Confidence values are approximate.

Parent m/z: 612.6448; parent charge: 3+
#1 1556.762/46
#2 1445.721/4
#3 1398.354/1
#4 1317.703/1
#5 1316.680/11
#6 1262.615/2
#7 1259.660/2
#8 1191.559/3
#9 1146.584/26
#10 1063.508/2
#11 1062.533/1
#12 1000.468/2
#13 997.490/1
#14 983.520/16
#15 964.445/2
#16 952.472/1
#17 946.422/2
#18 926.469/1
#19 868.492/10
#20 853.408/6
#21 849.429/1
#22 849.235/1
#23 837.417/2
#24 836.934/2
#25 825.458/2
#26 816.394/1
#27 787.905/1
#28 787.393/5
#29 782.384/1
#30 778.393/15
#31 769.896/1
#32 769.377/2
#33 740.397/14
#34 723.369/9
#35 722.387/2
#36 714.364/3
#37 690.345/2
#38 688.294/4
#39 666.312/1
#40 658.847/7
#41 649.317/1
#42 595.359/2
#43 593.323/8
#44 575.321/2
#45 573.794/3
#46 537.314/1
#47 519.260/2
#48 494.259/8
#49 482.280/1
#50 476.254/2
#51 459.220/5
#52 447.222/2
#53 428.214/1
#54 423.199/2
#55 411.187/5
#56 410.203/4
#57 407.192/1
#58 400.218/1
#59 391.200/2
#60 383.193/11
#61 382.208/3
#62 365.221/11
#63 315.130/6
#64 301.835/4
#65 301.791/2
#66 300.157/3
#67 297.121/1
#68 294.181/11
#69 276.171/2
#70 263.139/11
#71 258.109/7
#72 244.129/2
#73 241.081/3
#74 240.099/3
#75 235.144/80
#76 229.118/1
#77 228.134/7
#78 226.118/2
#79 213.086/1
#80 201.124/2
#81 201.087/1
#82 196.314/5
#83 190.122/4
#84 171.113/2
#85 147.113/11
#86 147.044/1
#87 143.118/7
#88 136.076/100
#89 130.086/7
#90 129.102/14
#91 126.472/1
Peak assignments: 129.10 = y1-H2O, 130.09 = y1-NH3, 136.08 = imm Y, 143.12 = internal GI-CO, 147.11 = y1, 171.11 = internal GI, 201.09 = internal EA, 201.12 = internal VE-CO, 228.13 = internal VQ, 229.12 = internal VE, 235.14 = a2, 240.10 = internal QE-H2O, 244.13 = internal DK, 258.11 = internal QE, 263.14 = b2, 276.17 = y2-H2O, 294.18 = y2, 297.12 = internal QEG-H2O, 300.16 = internal EGI, 315.13 = internal QEG, 365.22 = y3, 391.20 = b3, 407.19 = internal YDK, 428.21 = internal QEGI, 447.22 = internal FVEA, 476.25 = y4-H2O, 494.26 = y4, 573.79 = y9++, 575.32 = y5-H2O, 593.32 = y5, 658.85 = y11++, 690.35 = b6, 714.36 = y12-H2O++, 722.39 = y6-H2O, 723.37 = y12++, 740.40 = y6, 778.39 = y13-H2O++, 787.39 = y13++, 836.93 = y14++, 853.41 = b7, 868.49 = y7, 983.52 = y8, 1146.58 = y9, 1259.66 = y10, 1316.68 = y11, 1445.72 = y12, 1556.76 = y13-NH3
Peptide: YVQEGIYDKFVEAFK (very high)
Modified residues: none
Mass error: -0.9 ppm
Share of listed intensity explained: 83%
Cleavages seen: 14 of 14
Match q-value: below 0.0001
Species: Sordaria macrospora
Order not fixed by the main ion series: none

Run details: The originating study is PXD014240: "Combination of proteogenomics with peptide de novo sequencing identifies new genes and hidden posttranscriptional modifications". Species: Sordaria macrospora. Sample conditions: strain: R19027 (wild type); genotype: wild type; genome: PRJNA391581; material: mycelium; time: 7 days; medium: BMM liquid medium; method: trypsin digestion, pH 8. Digestion protease: trypsin.